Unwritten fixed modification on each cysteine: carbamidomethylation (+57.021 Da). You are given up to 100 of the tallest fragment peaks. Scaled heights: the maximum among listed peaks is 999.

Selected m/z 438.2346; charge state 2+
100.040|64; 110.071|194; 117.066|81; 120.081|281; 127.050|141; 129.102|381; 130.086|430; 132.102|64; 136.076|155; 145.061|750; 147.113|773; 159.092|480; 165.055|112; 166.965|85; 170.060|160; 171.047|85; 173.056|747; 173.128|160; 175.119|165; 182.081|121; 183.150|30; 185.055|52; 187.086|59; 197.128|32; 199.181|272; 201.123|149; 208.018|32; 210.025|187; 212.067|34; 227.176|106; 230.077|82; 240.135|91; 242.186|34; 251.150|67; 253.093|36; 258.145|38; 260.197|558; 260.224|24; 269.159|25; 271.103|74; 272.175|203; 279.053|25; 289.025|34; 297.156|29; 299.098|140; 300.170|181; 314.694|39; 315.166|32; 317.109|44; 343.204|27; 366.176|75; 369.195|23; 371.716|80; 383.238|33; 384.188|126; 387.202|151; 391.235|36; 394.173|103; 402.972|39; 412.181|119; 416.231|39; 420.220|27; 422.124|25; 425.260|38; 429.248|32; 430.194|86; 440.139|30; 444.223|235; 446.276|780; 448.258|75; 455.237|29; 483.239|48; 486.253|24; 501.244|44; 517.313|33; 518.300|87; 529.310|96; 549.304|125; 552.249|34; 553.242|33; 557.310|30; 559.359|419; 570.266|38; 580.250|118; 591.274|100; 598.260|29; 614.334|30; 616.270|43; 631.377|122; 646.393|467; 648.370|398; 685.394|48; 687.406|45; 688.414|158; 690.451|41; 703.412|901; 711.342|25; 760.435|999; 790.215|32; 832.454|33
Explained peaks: y1 147.113 | y2 260.197 | y3 446.276 | y4 559.359 | y5 646.393 | y6 703.412 | y7 760.435 | b2 173.056 | b3 230.077 | b4 317.109 | b5 430.194 | b6 616.270 | y1-H2O 129.102 | y1-NH3 130.086 | y2-H2O 242.186 | y3-NH3 429.248 | y5-H2O++ 314.694 | y6-H2O++ 343.204 | y7-H2O++ 371.716 | b3-H2O 212.067 | b4-H2O 299.098 | b5-H2O 412.181 | b6-H2O 598.260 | b7-H2O 711.342 | a2 145.061 | int SL-CO 173.128 | int SL 201.123 | int GSL-H2O 240.135 | int GSL 258.145 | int LW-CO 272.175 | int LW 300.170 | int GGSL 315.166 | int SLW-H2O 369.195 | int SLW 387.202 | int GSLW 444.223 | immonium W 159.092
Interpretation: N[Deamidated]GGSLWIK (confidence 0.99)
Mods: deamidation on N1
Bond coverage: 7 of 7
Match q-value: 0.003
Residues whose order the peaks leave open: none

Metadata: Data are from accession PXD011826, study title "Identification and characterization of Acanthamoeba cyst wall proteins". The sample was sourced from Acanthamoeba castellanii str. Neff. Sample conditions: strain: Neff; material: purified mature cyst walls. The digesting enzyme was trypsin.